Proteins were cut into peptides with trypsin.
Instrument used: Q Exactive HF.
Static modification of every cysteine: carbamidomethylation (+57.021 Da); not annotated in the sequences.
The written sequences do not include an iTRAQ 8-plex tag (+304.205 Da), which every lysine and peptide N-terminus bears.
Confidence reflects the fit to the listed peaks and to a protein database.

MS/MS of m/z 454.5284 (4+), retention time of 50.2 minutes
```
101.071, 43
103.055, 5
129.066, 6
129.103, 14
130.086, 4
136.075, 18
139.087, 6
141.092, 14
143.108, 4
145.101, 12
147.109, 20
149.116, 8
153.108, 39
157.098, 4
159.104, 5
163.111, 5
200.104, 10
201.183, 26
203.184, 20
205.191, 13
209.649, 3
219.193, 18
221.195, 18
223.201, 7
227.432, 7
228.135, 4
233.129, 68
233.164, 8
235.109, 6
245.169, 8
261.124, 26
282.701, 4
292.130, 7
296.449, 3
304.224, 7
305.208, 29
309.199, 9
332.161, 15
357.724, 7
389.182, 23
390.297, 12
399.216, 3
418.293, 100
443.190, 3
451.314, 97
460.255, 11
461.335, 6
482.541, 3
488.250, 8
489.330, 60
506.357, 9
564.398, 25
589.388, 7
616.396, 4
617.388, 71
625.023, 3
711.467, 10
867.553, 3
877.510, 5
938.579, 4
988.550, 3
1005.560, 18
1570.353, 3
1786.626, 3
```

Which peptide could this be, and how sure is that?
LAQPYAGVFLK
Conf.: near certain
Alternatives: n/a

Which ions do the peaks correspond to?
101.071 imm(Q) | 129.066 internal-AG | 136.075 imm(Y) | 228.135 internal-AGV | 282.701 y2^2 | 305.208 cleaved tag | 332.161 internal-PYA | 389.182 internal-QPY | 390.297 a1 | 418.293 b1 | 451.314 y1 | 461.335 a2 | 488.250 internal-PYAGV | 489.330 b2 | 564.398 y2 | 589.388 a3 | 617.388 b3 | 711.467 y3 | 867.553 y5 | 877.510 b5 | 1005.560 b7